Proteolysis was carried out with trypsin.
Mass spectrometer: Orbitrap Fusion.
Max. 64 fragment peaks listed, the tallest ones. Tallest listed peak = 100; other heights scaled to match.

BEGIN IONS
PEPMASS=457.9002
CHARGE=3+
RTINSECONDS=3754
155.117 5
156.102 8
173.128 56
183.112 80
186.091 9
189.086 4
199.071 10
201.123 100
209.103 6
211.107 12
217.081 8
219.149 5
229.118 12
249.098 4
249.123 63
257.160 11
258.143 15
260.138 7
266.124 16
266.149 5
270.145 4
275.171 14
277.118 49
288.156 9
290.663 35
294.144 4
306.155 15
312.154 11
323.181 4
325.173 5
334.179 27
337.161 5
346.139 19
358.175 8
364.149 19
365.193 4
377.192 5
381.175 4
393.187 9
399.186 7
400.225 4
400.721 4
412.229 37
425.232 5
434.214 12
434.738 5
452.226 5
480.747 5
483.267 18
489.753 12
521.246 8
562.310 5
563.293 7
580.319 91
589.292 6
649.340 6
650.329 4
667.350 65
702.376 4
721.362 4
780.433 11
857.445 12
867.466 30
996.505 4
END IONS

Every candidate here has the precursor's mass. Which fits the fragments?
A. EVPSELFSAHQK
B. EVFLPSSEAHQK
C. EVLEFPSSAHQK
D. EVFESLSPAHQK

Which one? D, EVFESLSPAHQK. b and y ions matched: 4 for A, 5 for B, 4 for C and 11 for D.

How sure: confident
Peak annotations: int(ES-CO) (189.09), int(ES-H2O) (199.07), a2 (201.12), int(AH) (209.10), b2-H2O (211.11), int(ES) (217.08), b2 (229.12), int(FE-CO) (249.12), y2-H2O (257.16), y2-NH3 (258.14), int(HQ) (266.12), int(SLS-H2O) (270.15), y2 (275.17), int(FE) (277.12), int(SLS) (288.16), y5++ (290.66), int(PAH) (306.16), y6-H2O++ (325.17), y6++ (334.18), int(AHQ) (337.16), int(FES-H2O) (346.14), b3-H2O (358.18), int(FES) (364.15), int(SPAH) (393.19), y3 (412.23), y8-H2O++ (425.23), int(PAHQ) (434.21), precursor-NH3+++ (452.23), y4 (483.27), y9-H2O++ (489.75), y5-NH3 (563.29), y5 (580.32), y6-H2O (649.34), y6-NH3 (650.33), y6 (667.35), y7 (780.43), y8 (867.47), y9 (996.51)